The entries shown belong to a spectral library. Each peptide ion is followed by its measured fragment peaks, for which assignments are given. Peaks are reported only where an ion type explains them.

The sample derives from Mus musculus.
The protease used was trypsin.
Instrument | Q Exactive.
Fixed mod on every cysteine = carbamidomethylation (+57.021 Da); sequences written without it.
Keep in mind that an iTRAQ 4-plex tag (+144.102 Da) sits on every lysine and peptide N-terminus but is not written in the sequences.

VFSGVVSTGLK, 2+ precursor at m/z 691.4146
120.081 17 F immonium
145.108 56 intact tag
216.182 20 a1
244.129 5 int(SGV)
244.177 27 b1
291.215 100 y1
391.198 5 int(FSGV)
391.244 6 b2
404.299 23 y2
450.283 5 a3
460.268 8 b3-H2O
461.321 36 y3
478.279 7 b3
517.290 16 b4-H2O
535.300 36 b4
562.368 26 y4
606.375 12 a5
631.389 4 y5-H2O
634.369 26 b5
649.401 50 y5
733.438 8 b6
748.469 30 y6
847.541 6 y7
904.560 14 y8
991.591 18 y9
1138.660 24 y10
Est. probability: 0.99

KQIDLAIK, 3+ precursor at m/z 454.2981
101.071 2 Q immonium
145.108 13 intact tag
157.134 4 int(LA-CO)
185.128 2 int(LA)
201.123 4 int(ID-CO)
209.156 8 b1²⁺
229.118 5 int(ID)
273.186 27 b2²⁺
291.215 77 y1
300.155 3 int(DLA)
329.728 13 b3²⁺
378.728 6 b4-NH3²⁺
387.241 100 b4²⁺
404.299 34 y2
417.306 3 b1
443.783 7 b5²⁺
475.336 26 y3
479.301 3 b6²⁺
517.370 2 a2
545.365 6 b2
588.420 16 y4
658.449 2 b3
703.448 8 y5
773.477 11 b4
886.560 3 b5
Est. probability: 0.90

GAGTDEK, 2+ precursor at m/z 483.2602
145.108 37 intact tag
174.134 20 a1
202.129 24 b1
245.172 19 a2
273.167 18 b2
291.214 92 y1
330.188 21 b3
402.245 43 y2-H2O
413.224 11 b4-H2O
420.257 100 y2
431.238 12 b4
474.254 10 p-H2O²⁺
535.284 17 y3
546.264 67 b5
636.331 13 y4
675.305 14 b6
764.391 20 y6
Est. probability: 0.99